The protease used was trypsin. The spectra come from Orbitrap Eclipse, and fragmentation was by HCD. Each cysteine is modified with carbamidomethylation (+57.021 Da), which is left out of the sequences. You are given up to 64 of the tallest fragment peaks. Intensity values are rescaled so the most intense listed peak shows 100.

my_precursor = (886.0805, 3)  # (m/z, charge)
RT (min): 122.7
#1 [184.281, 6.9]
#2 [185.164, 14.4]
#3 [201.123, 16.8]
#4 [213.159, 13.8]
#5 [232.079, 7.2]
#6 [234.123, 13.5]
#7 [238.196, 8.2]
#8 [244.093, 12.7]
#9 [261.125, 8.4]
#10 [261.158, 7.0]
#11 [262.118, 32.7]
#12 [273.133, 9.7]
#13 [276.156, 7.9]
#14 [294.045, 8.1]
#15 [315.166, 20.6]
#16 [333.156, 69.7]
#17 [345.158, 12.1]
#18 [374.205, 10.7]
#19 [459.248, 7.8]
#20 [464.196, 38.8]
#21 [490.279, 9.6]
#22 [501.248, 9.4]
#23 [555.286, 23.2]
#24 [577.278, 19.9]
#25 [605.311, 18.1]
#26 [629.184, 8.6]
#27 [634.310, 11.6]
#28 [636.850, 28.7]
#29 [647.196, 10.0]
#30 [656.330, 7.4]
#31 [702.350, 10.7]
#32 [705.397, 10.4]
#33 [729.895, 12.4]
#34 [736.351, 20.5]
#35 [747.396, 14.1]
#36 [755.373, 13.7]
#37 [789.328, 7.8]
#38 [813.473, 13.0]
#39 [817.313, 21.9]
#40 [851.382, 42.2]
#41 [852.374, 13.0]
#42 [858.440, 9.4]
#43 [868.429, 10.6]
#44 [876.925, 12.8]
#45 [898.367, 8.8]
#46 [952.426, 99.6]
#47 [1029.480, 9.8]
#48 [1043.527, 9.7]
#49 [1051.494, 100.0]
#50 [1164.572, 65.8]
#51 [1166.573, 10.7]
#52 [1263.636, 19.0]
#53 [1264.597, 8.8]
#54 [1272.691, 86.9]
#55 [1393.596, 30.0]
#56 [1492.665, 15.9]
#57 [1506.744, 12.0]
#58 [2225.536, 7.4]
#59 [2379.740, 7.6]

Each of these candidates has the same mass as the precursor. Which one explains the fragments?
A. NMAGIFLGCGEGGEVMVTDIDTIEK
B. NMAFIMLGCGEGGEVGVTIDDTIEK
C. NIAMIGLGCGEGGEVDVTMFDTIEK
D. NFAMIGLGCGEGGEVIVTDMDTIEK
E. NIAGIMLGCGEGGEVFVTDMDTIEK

D, namely NFAMIGLGCGEGGEVIVTDMDTIEK.

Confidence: 0.99
Peak assignments: y2 (276.156), y4 (490.279), y5 (605.311), y6 (736.351), y7 (851.382), y8 (952.426), y9 (1051.494), y10 (1164.572), y11 (1263.636), y14 (1506.744), b2 (262.118), b3 (333.156), b4 (464.196), b5 (577.278), b6 (634.310), b7 (747.396), b14 (1393.596), b15 (1492.665), a2 (234.123), internal VI-CO (185.164), internal VT (201.123), internal VI (213.159), internal GEG (244.093)